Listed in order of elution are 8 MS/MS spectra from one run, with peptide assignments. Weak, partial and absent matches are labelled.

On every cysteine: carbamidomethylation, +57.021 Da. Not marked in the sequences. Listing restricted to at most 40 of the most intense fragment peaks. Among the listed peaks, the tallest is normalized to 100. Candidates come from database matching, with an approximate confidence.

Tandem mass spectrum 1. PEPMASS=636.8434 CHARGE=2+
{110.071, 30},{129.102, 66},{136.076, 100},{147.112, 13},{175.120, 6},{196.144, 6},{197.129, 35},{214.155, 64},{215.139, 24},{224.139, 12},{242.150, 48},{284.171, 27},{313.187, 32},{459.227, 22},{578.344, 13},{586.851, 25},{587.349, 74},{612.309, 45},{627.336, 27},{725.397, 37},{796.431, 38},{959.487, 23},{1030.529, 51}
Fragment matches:
- y(1) +R, 175.120
- y(8), 959.487
- y(9) +A, 1030.529
- b(3) +LGA, 242.150
- b(4) +A, 313.187
- b(3)-H2O, 224.139
- a(3), 214.155
- p-H2O++, 627.336
Suggested sequence: LGAADLAIWDAR as its M+1 isotope
Assignment confidence: 0.40

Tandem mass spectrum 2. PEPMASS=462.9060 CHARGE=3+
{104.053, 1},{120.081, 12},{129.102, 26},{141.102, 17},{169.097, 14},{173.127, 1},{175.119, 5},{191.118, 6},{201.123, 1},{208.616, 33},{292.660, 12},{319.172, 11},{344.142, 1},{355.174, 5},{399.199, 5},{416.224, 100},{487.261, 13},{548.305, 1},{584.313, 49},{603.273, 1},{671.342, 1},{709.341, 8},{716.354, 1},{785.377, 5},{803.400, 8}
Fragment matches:
- y(1) +R, 175.119
- y(3) +GS, 319.172
- y(4) +P, 416.224
- y(4)++, 208.616
- y(5) +A, 487.261
- y(6) +P, 584.313
- y(6)++, 292.660
- y(7) +S, 671.342
- b(5), 603.273
- b(6) +L, 716.354
- b(7) +S, 803.400
- y(4)-NH3, 399.199
- b(7)-H2O, 785.377
- int. PA-CO, 141.102
- int. PA, 169.097
- int. LS-CO, 173.127
- int. LS, 201.123
- int. LN(deam)D, 344.142
- M immonium, 104.053
Suggested sequence: MKLN(deam)DLSPAPGSR
Assignment confidence: 0.90
Modifications: deamidation on N4 | Formula: C58H99N17O20S | Protein's organism: Pseudomonas putida

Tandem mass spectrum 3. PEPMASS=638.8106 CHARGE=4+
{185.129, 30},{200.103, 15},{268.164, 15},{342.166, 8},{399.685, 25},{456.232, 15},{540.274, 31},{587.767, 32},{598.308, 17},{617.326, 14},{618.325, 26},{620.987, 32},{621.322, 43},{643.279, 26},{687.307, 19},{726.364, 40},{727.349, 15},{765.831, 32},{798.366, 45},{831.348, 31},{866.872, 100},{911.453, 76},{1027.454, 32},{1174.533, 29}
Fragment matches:
- y(5), 598.308
- y(5)+++, 200.103
- y(7) +GA, 726.364
- y(10) +GDE, 1027.454
- y(11) +F, 1174.533
- y(11)++, 587.767
- y(13)++ +AQ, 687.307
- b(7), 798.366
- b(7)++, 399.685
- b(8) +L, 911.453
- b(8)++, 456.232
- b(10)++ +PA, 540.274
- y(12)-NH3++, 643.279
- int. AL, 185.129
- int. PAV, 268.164
Suggested sequence: YFAHHAALPAVAQFGDEGAANHTR as its M+1 isotope
Assignment confidence: 0.90
Modifications: none | Formula: C114H163N35O33 | Protein's organism: Pseudomonas putida

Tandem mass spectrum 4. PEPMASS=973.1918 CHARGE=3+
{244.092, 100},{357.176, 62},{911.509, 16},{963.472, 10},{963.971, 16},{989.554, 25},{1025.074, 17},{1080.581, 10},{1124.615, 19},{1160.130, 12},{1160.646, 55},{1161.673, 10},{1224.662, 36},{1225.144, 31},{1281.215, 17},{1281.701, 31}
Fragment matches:
- y(10), 1160.646
- y(16)++, 911.509
- y(18)++ +GV, 989.554
- y(19)++ +A, 1025.074
- y(21)++ +AQ, 1124.615
- y(22)++ +A, 1160.130
- y(23)++ +E, 1224.662
- y(24)++ +I, 1281.215
- b(2) +DQ, 244.092
- b(3) +I, 357.176
- y(20)-NH3++, 1080.581
Suggested sequence: DQIIEAAQAGVN(deam)GYVVKPFTAQVLKEK
Assignment confidence: 0.80
Next best: DQIIEAAQAGVNGYVVKPFTAQ(deam)VLKEK (0.05)
Protein's organism: Pseudomonas putida

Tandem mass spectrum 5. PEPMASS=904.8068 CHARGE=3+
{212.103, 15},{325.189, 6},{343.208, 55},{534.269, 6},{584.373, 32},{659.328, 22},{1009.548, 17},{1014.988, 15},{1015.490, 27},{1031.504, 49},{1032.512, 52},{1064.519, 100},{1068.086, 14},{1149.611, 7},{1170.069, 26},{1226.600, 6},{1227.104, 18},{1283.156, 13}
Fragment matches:
- y(5), 584.373
- b(4), 534.269
- b(17)++, 1014.988
- b(18)++ +V, 1064.519
- b(20)++ +PN, 1170.069
- b(21)++ +L, 1226.600
- b(22)++ +L, 1283.156
- int. PN, 212.103
- int. PNL, 325.189
- b(17)++ M+1, 1015.490
- b(21)++ M+1, 1227.104
Suggested sequence: YRVDGEYSGEVFREDLLVPNLLK as its M+1 isotope
Assignment confidence: 0.90
Modifications: none | Formula: C123H191N31O38 | Protein's organism: Pseudomonas putida

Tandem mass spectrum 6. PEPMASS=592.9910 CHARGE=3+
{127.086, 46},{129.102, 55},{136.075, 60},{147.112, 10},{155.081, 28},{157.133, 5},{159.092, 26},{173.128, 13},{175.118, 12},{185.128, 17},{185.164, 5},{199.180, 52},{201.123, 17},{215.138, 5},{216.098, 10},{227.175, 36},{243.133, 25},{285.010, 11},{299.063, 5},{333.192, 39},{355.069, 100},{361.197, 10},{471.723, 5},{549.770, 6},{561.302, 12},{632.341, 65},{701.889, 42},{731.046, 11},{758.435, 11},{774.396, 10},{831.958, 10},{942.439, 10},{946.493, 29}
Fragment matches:
- y(1) +K, 147.112
- y(2) +W, 333.192
- y(4) +LD, 561.302
- y(5) +A, 632.341
- y(9), 946.493
- b(2) +LL, 227.175
- y(1)-H2O, 129.102
- y(3)-NH3++, 216.098
- a(2), 199.180
- int. IA-CO, 157.133
- int. SI-CO, 173.128
- int. IA, 185.128
- int. SI, 201.123
- int. LE-CO, 215.138
- int. LE, 243.133
- Y immonium, 136.075
- W immonium, 159.092
Suggested sequence: LLLETPYGGSIALDWK as its M+1 isotope
Assignment confidence: 0.90
Modifications: none | Formula: C84H130N18O24 | Protein's organism: Pseudomonas putida

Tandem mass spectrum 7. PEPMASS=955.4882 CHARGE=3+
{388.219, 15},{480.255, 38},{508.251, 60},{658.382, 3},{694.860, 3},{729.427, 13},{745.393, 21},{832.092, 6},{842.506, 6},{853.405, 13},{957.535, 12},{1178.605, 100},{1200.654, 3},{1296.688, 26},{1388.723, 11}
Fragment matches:
- y(6), 658.382
- y(7) +A, 729.427
- y(8) +L, 842.506
- y(9) +D, 957.535
- y(11) +DK, 1200.654
- y(13) +GM, 1388.723
- y(13)++, 694.860
- y(22)++, 1178.605
- b(5), 508.251
- a(5), 480.255
Suggested sequence: LADAHPAEDLLSLEGMDKDLAAELAVR as its M+1 isotope
Assignment confidence: 0.90
Modifications: none | Formula: C123H203N33O43S | Protein's organism: Pseudomonas putida

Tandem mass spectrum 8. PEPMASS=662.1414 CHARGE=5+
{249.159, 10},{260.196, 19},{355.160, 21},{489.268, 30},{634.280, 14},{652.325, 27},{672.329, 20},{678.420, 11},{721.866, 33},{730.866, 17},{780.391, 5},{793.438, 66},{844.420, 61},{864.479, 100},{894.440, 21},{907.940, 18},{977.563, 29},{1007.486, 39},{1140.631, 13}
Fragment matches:
- y(2) +IK, 260.196
- y(5) +GGD, 489.268
- y(6) +Y, 652.325
- y(7) +Q, 780.391
- y(8) +N, 894.440
- b(14)++, 730.866
- b(17)++ +PQE, 907.940
- b(13)-H2O++, 672.329
- b(14)-H2O++, 721.866
- int. PQE, 355.160
Suggested sequence: IPNTHLVMHGSSSVPQEWLAIINQYGGDIK as its M+2 isotope
Assignment confidence: 0.60

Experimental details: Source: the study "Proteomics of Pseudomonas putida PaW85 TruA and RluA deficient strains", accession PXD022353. Organism(s): Pseudomonas putida KT2440. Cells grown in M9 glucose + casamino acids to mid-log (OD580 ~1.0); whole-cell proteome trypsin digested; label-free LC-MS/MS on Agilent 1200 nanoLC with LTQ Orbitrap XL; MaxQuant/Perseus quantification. Experimental condition: strain: PaW85 (KT2440 isogenic); material: whole cells; genotype: wild type; medium: M9 glucose + casamino acids; time: mid-log phase. Enzyme used for proteolysis: trypsin. Spectrometer: LTQ Orbitrap XL.